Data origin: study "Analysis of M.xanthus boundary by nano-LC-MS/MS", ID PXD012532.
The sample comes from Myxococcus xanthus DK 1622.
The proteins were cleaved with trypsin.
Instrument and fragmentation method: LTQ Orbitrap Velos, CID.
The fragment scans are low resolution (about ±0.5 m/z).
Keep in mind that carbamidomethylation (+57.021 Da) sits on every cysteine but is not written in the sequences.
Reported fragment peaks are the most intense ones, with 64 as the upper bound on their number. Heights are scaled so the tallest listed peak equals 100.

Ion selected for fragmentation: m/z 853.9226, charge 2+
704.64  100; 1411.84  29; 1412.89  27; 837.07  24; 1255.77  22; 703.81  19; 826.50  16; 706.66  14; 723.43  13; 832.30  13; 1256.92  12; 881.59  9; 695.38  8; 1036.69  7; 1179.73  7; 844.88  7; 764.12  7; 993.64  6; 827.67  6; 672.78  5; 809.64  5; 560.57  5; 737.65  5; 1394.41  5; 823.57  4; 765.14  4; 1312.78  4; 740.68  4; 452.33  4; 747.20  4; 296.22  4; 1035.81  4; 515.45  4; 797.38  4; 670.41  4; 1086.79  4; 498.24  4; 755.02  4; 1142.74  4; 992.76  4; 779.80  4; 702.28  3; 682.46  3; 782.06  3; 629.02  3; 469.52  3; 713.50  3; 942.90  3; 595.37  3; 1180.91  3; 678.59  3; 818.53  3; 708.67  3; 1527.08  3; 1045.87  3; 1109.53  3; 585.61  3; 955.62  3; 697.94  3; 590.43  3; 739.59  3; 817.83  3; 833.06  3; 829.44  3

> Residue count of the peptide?
Its length is 15 residues.

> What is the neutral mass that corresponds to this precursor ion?
1705.831 Da. Working: subtract the proton mass 1.00728 from the m/z, then multiply by 2.

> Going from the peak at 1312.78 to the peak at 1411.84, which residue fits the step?
The step is 99.06; valine (V) has residue mass 99.07 and matches it.

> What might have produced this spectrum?
TPWINTIDSNIGVNY
ID confidence: 0.99

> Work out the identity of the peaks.
296.22 y2, 452.33 y4, 881.59 y8, 498.24 b4, 713.50 b6, 826.50 b7, 1142.74 b10, 1255.77 b11, 1312.78 b12, 1411.84 b13, 595.37 b5-NH3, 695.38 b6-H2O, 809.64 b7-NH3, 827.67 b7 M+1, 1256.92 b11 M+1, 1412.89 b13 M+1

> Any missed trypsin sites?
Missed cleavages: none.

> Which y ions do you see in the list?
y2, y4 and y8.

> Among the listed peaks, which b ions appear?
b4, b6, b7, b10, b11, b12 and b13.

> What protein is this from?
TonB-dependent transporter Oar (oar, P38370), residues 951 to 965; the same sequence is also encoded elsewhere (other genes: 1).